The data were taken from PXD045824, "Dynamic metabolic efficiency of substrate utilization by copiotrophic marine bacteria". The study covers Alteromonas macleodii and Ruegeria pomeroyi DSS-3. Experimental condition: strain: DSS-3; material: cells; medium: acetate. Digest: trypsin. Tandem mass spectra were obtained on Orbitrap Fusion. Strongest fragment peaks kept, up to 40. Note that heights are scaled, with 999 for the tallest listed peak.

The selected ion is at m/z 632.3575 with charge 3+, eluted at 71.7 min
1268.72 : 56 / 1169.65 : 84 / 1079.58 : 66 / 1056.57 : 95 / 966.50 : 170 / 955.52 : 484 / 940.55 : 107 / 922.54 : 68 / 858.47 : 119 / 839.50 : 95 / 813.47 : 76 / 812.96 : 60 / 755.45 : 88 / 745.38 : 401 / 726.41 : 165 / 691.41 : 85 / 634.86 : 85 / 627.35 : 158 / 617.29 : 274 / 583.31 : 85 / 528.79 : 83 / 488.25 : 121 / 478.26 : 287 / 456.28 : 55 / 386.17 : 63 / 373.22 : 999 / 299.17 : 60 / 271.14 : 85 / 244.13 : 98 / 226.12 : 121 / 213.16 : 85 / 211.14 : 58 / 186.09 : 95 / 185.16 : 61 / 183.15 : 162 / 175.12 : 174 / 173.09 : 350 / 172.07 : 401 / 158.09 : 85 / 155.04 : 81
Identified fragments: {"175.12": "y1", "373.22": "y3", "488.25": "y4", "617.29": "y5", "745.38": "y6", "858.47": "y7", "955.52": "y8", "478.26": "y8^2", "1056.57": "y9", "528.79": "y9^2", "1169.65": "y10", "1268.72": "y11", "634.86": "y11^2", "691.41": "y12^2", "755.45": "y13^2", "812.96": "y14^2", "172.07": "b2", "271.14": "b3", "386.17": "b4", "627.35": "b6", "726.41": "b7", "839.50": "b8", "940.55": "b9", "158.09": "y1-NH3", "155.04": "b2-NH3", "922.54": "b9-H2O", "183.15": "int. PI-CO", "185.16": "int. IV-CO", "211.14": "int. PI", "213.16": "int. IV", "244.13": "int. DK", "456.28": "int. VDKI", "583.31": "int. PIKED", "813.47": "y14^2 13C"}
Leading candidate: GNVDKIVLTPIKEDPTR, probability 99%
Monoisotopic mass: 1894.0524 Da
Error: -0.9 ppm
Share of listed intensity explained: 86%
Backbone bonds with an ion: 14 of 16
From protein: Oligopeptide/dipeptide ABC transporter, periplasmic substrate-binding protein (SPO3774, Q5LLZ1)
Residues: 220-236
Observed mass: 1894.051 Da
Order not fixed by the main ion series: G1-N2, P15-T16